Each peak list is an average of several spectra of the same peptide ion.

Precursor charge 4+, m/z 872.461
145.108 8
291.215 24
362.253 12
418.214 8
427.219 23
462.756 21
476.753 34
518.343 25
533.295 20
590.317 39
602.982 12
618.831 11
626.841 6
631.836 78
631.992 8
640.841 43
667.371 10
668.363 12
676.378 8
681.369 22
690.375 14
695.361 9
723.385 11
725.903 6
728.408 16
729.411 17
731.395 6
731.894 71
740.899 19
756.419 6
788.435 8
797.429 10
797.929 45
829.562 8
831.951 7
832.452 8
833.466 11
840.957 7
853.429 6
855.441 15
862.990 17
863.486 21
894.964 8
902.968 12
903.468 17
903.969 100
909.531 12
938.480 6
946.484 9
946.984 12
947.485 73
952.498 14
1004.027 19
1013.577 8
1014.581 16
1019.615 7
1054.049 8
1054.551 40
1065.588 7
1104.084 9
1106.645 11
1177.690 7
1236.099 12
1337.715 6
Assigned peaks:
mz,ion
291.215,y1 +K[iTRAQ4plex]
362.253,y2 +A
518.343,y4 +GV
1019.615,y8
1106.645,y9 +S
1177.690,y10 +A
1337.715,y11 +C[Carbamidomethyl]
725.903,y12++ +L
797.929,y14++ +GS
855.441,y15++ +D
903.969,y16++ +P
602.982,y16+++
947.485,y17++ +S
631.992,y17+++
1004.027,y18++ +I
1054.551,y19++ +T
1104.084,y20++ +V
695.361,b5
853.429,b7 +TG
427.219,b7++
952.498,b8 +V
476.753,b8++
1065.588,b9 +L
533.295,b9++
590.317,b10++ +N
640.841,b11++ +T
690.375,b12++ +V
740.899,b13++ +T
840.957,b15++ +IS
894.964,y16-H2O++
418.214,b7-H2O++
631.836,b11-H2O++
681.369,b12-H2O++
731.894,b13-H2O++
788.435,b14-H2O++
831.951,b15-H2O++
832.452,b15-NH3++
938.480,b17-NH3++
667.371,a5
145.108,cleaved tag
Best candidate: [iTRAQ4plex]-NLEGHTGVLNTVTISPDGSLC[Carbamidomethyl]ASGGK[iTRAQ4plex]DGVAK[iTRAQ4plex] (0.99)
Molecular formula: C139[13C]9H248N41[15N]3O50S
Calculated mass: 3485.8150 Da
Matched intensity: 76%
Bond coverage: 20 of 30

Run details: Taxonomy: Plasmodium falciparum. Fragmentation type: HCD.